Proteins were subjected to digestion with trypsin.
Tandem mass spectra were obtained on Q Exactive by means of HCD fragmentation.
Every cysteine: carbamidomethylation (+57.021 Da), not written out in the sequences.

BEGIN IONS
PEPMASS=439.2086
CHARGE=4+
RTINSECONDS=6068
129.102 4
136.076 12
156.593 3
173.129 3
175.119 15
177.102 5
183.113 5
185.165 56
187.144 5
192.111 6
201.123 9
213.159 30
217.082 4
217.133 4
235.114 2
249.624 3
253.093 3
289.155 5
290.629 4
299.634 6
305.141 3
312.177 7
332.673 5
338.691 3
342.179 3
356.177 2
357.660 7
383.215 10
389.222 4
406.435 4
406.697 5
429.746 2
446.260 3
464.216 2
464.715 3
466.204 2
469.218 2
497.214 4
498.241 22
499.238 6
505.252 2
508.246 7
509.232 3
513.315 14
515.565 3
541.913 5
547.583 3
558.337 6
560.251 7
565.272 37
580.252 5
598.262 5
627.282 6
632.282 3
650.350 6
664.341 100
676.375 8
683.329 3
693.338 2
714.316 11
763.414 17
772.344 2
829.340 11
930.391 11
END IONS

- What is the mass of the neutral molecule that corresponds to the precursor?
  The expression (m/z − 1.00728) × 4 evaluates to 1752.805 Da.

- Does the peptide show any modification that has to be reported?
  None to report.

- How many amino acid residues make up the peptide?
  Residues: 15.

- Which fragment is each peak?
  * 175.119 = y1
* 312.177 = y2
* 156.593 = y2++
* 383.215 = y3
* 192.111 = y3++
* 498.241 = y4
* 249.624 = y4++
* 627.282 = y5
* 714.316 = y6
* 357.660 = y6++
* 829.340 = y7
* 930.391 = y8
* 466.204 = y12+++
* 772.344 = y13++
* 547.583 = y14+++
* 356.177 = b6++
* 305.141 = y5-H2O++
* 632.282 = y11-H2O++
* 693.338 = b6-H2O
* 497.214 = int(PFDH)
* 598.262 = int(PFDHT)

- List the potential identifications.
  IPFDHTLTDSEDAHR (prob. 99%)

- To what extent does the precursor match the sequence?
  Taking 439.2090 as the calculated m/z, the error equals -0.8 ppm.